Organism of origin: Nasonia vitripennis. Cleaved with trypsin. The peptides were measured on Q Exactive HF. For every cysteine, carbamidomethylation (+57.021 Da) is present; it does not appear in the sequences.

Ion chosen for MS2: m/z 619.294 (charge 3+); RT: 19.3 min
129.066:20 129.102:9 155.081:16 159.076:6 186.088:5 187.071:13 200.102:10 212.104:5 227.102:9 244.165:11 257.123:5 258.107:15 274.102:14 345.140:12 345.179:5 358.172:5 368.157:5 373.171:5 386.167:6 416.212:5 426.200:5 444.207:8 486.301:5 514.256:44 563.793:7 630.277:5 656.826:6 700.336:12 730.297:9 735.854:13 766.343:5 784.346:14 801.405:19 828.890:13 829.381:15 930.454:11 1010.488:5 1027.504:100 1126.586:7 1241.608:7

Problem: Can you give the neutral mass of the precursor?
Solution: M = (m/z − 1.00728) × 3 = 1854.860 Da.

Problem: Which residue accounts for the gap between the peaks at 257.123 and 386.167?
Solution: The separation is 129.044, consistent with glutamate (E) at residue mass 129.043.

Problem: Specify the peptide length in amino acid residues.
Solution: Its length is 19 residues.

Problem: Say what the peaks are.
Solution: 244.165 (y2), 486.301 (y4), 801.405 (y7), 930.454 (y8), 1027.504 (y9), 514.256 (y9²⁺), 1126.586 (y10), 563.793 (y10²⁺), 1241.608 (y11), 656.826 (y12²⁺), 700.336 (y13²⁺), 735.854 (y14²⁺), 828.890 (y16²⁺), 129.066 (b2), 200.102 (b3), 257.123 (b4), 386.167 (b5), 730.297 (b9), 829.381 (b10), 129.102 (y1-H2O), 1010.488 (y9-NH3), 368.157 (b5-H2O), 358.172 (a5), 159.076 (int AS), 186.088 (int GAG), 187.071 (int GE), 227.102 (int PE), 258.107 (int AGE), 274.102 (int SAD), 345.140 (int GEAS), 373.171 (int SADV)

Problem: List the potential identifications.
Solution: AGAGEASADVPEGEENKPK
Posterior probability: 0.99

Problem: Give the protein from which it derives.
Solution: Methionine aminopeptidase 2 (100117535, A0A7M7G2S0), residues 47 to 65.

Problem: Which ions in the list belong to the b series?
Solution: b2, b3, b4, b5, b9 and b10.

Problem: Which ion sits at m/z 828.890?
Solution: The ion observed at m/z 828.890 is y16²⁺. It represents the last 16 residues (GEASADVPEGEENKPK), charge 2+.